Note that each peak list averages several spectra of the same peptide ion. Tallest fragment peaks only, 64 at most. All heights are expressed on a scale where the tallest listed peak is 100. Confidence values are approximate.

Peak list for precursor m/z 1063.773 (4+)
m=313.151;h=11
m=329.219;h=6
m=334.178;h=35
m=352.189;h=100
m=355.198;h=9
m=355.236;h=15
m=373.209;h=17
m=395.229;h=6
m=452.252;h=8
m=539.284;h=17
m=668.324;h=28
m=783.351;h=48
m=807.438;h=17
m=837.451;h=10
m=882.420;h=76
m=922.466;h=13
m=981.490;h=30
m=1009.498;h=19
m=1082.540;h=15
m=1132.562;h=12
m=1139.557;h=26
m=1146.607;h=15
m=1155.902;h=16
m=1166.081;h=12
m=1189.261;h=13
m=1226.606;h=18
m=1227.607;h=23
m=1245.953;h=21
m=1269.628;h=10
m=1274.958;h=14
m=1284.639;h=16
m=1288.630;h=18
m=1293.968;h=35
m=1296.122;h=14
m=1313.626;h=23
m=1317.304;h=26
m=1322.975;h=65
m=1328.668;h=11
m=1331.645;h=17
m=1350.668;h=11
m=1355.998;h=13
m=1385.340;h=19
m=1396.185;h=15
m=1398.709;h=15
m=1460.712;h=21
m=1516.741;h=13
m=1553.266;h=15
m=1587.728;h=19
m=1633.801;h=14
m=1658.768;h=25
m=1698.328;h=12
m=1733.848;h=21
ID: VSVSGSGNVAQYAIEKAMEFGARVITASDSSGTVVDESGFTK
Assignment confidence: 0.99
Chemical formula: C182H291N49O66S
Theoretical neutral mass: 4251.0641 Da
Cleavages seen: 22 of 41
Protein match: NADP-specific glutamate dehydrogenase (gdhA, P00370)
Taxon: Escherichia coli
Residues the ladder does not order: V1-S2, G7-V9, A10-Q11, Y12-A13, I14-K16, M18-E19, F20-D29, F40-K42
Annotation:
| m/z | ion |
|---|---|
| 355.20 | b4-H2O |
| 373.21 | b4 |
| 395.23 | y3 |
| 452.25 | y4 |
| 539.28 | y5 |
| 668.32 | y6 |
| 783.35 | y7 |
| 882.42 | y8 |
| 981.49 | y9 |
| 1009.50 | b30+++ |
| 1082.54 | y10 |
| 1139.56 | y11 |
| 1155.90 | y33+++ |
| 1166.08 | y23++ |
| 1245.95 | y36+++ |
| 1274.96 | y37+++ |
| 1293.97 | y38+++ |
| 1296.12 | y25++ |
| 1313.63 | y13 |
| 1322.98 | y39+++ |
| 1331.65 | y26++ |
| 1356.00 | y40+++ |
| 1516.74 | y29++ |
| 1633.80 | y31++ |

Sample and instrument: organism=Escherichia coli. Ions fragmented via HCD.